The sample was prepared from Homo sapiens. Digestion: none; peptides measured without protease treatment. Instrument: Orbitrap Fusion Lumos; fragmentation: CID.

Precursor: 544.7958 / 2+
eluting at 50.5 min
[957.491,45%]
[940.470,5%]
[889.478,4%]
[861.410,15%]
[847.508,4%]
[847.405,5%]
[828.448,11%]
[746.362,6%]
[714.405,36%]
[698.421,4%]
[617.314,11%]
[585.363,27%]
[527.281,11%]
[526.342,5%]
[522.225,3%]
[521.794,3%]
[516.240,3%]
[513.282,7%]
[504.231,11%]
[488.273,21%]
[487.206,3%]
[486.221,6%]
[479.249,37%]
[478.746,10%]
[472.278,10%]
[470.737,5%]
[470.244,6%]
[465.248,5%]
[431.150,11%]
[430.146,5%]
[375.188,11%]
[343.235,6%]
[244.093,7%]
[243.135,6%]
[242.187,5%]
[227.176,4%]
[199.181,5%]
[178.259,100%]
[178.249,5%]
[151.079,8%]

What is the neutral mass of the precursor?
1087.577 Da [(m/z − 1.00728) × 2].

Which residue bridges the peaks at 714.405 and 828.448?
Between the peaks lies a gap of 114.043, matching asparagine (N), for which the residue mass is 114.043.

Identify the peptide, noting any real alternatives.
KLTELENEL [0.99]

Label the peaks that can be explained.
375.19 -> y3, 504.23 -> y4, 617.31 -> y5, 746.36 -> y6, 847.41 -> y7, 242.19 -> b2, 343.24 -> b3, 472.28 -> b4, 585.36 -> b5, 714.41 -> b6, 828.45 -> b7, 957.49 -> b8, 479.25 -> b8^2, 243.14 -> y2-H2O, 486.22 -> y4-H2O, 487.21 -> y4-NH3, 940.47 -> b8-NH3, 470.24 -> b8-H2O^2, 470.74 -> b8-NH3^2, 244.09 -> internal EN